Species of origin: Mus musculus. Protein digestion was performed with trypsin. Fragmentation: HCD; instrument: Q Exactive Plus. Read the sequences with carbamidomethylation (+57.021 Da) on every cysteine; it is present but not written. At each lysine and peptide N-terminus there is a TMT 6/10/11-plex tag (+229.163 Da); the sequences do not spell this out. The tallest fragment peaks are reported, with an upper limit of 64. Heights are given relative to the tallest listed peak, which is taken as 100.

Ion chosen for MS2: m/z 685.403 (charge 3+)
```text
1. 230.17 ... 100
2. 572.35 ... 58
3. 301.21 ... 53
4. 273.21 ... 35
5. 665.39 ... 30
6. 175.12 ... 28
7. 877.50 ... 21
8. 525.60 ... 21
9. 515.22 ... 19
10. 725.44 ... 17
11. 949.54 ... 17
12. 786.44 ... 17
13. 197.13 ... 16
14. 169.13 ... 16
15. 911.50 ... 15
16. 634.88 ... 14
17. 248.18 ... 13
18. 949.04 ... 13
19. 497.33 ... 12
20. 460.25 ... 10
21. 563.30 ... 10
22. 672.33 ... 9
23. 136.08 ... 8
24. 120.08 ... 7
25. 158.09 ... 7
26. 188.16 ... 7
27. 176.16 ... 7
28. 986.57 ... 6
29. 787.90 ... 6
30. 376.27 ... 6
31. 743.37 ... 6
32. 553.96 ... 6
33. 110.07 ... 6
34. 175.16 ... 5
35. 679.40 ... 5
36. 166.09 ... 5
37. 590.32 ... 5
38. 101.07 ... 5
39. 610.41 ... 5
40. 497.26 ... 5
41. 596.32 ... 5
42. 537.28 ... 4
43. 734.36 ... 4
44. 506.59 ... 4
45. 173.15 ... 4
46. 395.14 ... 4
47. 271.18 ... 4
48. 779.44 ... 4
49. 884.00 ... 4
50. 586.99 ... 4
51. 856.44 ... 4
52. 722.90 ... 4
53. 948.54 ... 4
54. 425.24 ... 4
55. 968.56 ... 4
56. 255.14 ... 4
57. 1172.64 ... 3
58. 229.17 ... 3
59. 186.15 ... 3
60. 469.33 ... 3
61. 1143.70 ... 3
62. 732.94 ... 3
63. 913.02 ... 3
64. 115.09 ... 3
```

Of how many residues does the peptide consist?
15 residues long.

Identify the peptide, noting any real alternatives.
APVIDADKPVSSQLR (prob. 99%)

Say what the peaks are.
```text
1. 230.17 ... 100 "cleaved tag"
2. 572.35 ... 58 "y8^2"
3. 301.21 ... 53 "b1"
4. 273.21 ... 35 "a1"
5. 665.39 ... 30 "y10^2"
6. 175.12 ... 28 "y1"
7. 877.50 ... 21 "y14^2"
8. 525.60 ... 21 "?"
9. 515.22 ... 19 "?"
10. 725.44 ... 17 "b5"
11. 949.54 ... 17 "?"
12. 786.44 ... 17 "y7"
13. 197.13 ... 16 "int. PV"
14. 169.13 ... 16 "int. PV-CO"
15. 911.50 ... 15 "b7"
16. 634.88 ... 14 "b8^2"
17. 248.18 ... 13 "?"
18. 949.04 ... 13 "?"
19. 497.33 ... 12 "b3"
20. 460.25 ... 10 "?"
21. 563.30 ... 10 "?"
22. 672.33 ... 9 "?"
23. 136.08 ... 8 "?"
24. 120.08 ... 7 "?"
25. 158.09 ... 7 "y1-NH3"
26. 188.16 ... 7 "?"
27. 176.16 ... 7 "?"
28. 986.57 ... 6 "?"
29. 787.90 ... 6 "?"
30. 376.27 ... 6 "?"
31. 743.37 ... 6 "?"
32. 553.96 ... 6 "?"
33. 110.07 ... 6 "?"
34. 175.16 ... 5 "?"
35. 679.40 ... 5 "p-H2O^3"
36. 166.09 ... 5 "?"
37. 590.32 ... 5 "y5"
38. 101.07 ... 5 "Q immonium"
39. 610.41 ... 5 "b4"
40. 497.26 ... 5 "?"
41. 596.32 ... 5 "?"
42. 537.28 ... 4 "?"
43. 734.36 ... 4 "?"
44. 506.59 ... 4 "?"
45. 173.15 ... 4 "?"
46. 395.14 ... 4 "?"
47. 271.18 ... 4 "y2-NH3"
48. 779.44 ... 4 "y12^2"
49. 884.00 ... 4 "b13^2"
50. 586.99 ... 4 "?"
51. 856.44 ... 4 "?"
52. 722.90 ... 4 "y11^2"
53. 948.54 ... 4 "?"
54. 425.24 ... 4 "int. PVID"
55. 968.56 ... 4 "?"
56. 255.14 ... 4 "?"
57. 1172.64 ... 3 "?"
58. 229.17 ... 3 "?"
59. 186.15 ... 3 "?"
60. 469.33 ... 3 "a3"
61. 1143.70 ... 3 "y8"
62. 732.94 ... 3 "b10^2"
63. 913.02 ... 3 "?"
64. 115.09 ... 3 "?"
```

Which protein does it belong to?
Cytoplasmic dynein 1 heavy chain 1 (Dync1h1, Q9JHU4), residues 120 to 134.

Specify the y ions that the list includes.
y1, y5, y7, y8, y10, y11, y12 and y14.

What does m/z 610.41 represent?
mz=610.41; ion=b4; description=the first 4 residues (APVI), charge 1+